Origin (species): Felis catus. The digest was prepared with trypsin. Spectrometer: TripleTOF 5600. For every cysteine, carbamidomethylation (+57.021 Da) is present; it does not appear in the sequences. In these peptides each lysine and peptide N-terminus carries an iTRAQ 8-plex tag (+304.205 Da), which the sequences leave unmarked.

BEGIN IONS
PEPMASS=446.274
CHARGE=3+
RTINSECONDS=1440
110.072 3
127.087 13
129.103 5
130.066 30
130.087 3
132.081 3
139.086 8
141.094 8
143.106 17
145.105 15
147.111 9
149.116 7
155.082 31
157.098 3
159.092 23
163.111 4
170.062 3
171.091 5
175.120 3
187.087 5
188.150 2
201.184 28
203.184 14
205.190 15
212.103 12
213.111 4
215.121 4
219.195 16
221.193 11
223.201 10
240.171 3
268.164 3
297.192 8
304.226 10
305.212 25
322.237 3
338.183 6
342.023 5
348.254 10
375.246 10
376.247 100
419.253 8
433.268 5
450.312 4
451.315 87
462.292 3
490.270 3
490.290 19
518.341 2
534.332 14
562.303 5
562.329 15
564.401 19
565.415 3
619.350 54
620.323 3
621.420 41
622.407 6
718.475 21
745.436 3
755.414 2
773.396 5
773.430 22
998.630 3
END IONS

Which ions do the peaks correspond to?
y1 +K (451.315) | y2 +L (564.401) | y3 +G (621.420) | y4 +P (718.475) | b1 +A (376.247) | b2 +W (562.329) | b3 +G (619.350) | b5 +PG (773.430) | b5-H2O (755.414) | a1 (348.254) | a2 (534.332) | GP-CO internal (127.087) | GP internal (155.082) | GPG internal (212.103) | PGL internal (268.164) | imm(W) (159.092) | cleaved tag (305.212)

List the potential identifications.
AWGPGLK (prob. 0.99)